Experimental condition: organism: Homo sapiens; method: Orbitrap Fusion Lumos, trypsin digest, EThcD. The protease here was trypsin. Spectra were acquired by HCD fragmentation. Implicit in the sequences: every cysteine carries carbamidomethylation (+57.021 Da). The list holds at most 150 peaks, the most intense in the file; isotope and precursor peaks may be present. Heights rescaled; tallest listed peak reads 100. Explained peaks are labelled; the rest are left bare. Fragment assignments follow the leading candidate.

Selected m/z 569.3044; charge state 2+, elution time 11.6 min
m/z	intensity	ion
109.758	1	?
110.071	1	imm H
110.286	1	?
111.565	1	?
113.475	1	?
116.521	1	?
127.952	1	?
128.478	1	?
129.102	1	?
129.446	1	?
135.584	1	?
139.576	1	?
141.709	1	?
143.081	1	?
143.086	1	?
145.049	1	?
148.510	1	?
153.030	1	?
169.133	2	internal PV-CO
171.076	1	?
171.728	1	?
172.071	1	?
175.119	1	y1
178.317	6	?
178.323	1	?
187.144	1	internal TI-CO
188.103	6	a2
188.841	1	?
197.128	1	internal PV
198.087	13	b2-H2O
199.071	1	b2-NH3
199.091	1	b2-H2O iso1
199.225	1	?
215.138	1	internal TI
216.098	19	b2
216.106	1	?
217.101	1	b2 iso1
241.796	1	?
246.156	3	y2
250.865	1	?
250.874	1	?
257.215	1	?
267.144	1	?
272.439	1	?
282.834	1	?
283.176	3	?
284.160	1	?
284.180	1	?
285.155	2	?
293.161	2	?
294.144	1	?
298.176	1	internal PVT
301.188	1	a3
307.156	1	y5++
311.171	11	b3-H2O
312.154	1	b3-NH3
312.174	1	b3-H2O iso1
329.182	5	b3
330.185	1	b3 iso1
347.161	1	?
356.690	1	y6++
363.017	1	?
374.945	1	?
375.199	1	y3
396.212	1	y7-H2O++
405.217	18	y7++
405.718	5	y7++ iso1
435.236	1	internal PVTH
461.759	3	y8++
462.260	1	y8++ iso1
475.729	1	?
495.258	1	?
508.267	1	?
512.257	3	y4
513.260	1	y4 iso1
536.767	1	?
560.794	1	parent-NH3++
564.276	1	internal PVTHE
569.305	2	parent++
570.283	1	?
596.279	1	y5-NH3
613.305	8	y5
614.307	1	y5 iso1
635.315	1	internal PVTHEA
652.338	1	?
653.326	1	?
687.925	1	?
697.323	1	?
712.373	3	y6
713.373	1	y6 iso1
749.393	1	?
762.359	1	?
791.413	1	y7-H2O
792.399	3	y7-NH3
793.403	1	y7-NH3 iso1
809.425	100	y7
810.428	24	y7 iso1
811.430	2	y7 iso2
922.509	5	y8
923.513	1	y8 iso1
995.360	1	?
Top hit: NTIPVTHEAR, probability 99%
Modified residues: none
Chemical formula: C48H80N16O16
Error: +0.4 ppm
Explained intensity: 88%
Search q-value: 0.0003
Stretches of unproven order: N1-T2